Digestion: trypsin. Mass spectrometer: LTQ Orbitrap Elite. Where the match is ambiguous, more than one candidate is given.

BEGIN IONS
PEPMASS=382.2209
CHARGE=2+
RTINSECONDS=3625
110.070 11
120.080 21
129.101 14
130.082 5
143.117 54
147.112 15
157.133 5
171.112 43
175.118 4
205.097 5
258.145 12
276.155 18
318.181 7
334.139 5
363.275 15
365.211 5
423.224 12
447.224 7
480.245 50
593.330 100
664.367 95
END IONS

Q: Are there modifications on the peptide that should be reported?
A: Modifications to report: none.

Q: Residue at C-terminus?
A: Lysine (K)

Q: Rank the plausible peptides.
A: {"VALGFEK": "confident, 99%"}

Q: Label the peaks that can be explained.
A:
imm(F)	120.08
y(1)-H2O	129.10
a(2)	143.12
y(1)	147.11
b(2)	171.11
int GF	205.10
y(2)-H2O	258.15
y(2)	276.16
int LGF	318.18
int GFE	334.14
y(3)	423.22
int LGFE	447.22
y(4)	480.25
y(5)	593.33
y(6)	664.37

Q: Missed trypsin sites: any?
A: Zero missed sites.

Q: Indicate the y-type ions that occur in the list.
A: y1, y2, y3, y4, y5 and y6.